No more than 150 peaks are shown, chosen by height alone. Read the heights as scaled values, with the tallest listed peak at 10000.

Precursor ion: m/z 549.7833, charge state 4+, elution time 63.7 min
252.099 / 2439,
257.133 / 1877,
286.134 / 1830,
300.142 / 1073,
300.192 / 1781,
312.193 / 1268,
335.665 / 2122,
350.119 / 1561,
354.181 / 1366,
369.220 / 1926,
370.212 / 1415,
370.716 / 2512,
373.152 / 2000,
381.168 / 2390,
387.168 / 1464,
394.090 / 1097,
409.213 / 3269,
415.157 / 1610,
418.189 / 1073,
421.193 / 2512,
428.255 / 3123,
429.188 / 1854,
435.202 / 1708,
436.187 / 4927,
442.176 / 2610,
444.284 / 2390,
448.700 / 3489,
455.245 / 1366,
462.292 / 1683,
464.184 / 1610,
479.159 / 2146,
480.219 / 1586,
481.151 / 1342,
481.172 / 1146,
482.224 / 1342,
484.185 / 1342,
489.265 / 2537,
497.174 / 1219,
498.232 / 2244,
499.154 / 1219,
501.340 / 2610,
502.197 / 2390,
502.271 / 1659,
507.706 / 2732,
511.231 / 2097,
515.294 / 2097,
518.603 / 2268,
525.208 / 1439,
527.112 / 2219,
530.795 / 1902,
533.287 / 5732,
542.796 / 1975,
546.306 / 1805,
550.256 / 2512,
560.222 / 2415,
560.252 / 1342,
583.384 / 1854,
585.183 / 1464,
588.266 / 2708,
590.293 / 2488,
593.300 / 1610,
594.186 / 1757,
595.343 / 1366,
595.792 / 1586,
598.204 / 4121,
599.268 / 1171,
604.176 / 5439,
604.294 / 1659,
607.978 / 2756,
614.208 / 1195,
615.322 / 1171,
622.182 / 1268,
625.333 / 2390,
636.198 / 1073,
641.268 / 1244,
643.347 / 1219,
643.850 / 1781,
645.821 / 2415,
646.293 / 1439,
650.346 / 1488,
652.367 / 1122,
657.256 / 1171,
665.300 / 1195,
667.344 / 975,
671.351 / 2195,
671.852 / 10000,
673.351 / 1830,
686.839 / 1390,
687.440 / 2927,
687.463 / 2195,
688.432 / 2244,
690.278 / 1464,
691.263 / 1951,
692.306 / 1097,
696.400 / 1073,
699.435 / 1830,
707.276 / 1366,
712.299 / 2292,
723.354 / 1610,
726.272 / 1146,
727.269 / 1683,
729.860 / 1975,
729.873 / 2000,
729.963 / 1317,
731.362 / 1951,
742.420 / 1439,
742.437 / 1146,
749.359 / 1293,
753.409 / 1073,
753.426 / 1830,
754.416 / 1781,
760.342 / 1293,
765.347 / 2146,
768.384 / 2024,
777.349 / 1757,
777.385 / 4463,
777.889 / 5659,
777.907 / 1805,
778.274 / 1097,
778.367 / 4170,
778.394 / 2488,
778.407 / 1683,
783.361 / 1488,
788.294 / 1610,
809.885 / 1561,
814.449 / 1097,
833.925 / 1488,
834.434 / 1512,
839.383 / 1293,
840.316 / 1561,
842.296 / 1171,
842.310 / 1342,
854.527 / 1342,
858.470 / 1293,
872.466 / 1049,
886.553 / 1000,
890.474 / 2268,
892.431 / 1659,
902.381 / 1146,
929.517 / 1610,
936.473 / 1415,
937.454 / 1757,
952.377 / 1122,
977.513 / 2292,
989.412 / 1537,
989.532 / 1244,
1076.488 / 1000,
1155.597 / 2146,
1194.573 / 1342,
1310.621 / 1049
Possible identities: {"LMGLDLPDGGHLSHGYATLTK": "90%"}
Modified residues: none | Calculated monoisotopic mass: 2195.1045 Da | Error: -0.2 ppm | Bond coverage: 8 of 20 | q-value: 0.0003 | Observed mass: 2195.104 Da | Order not shown by the fragments: L1-D5, P7-D8, G9-L12, Y16-A17, T18-K21
Peak identities:
444.284: y4-H2O
462.292: y4
489.265: y9++
518.603: y15+++
625.333: b6-H2O
643.347: b6
671.351: y13++
696.400: y6
753.426: y7
768.384: y15-H2O++
777.385: y15++
777.889: y15++ M+1
833.925: y16++
834.434: y16++ M+1
872.466: y8-H2O
890.474: y8
977.513: y9

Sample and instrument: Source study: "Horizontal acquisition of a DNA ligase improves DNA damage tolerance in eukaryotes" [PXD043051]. The material is from Adineta vaga. Recorded for this sample: material: whole animal soluble protein extract. The peptides come from proteins digested with trypsin. Instrument | timsTOF Pro.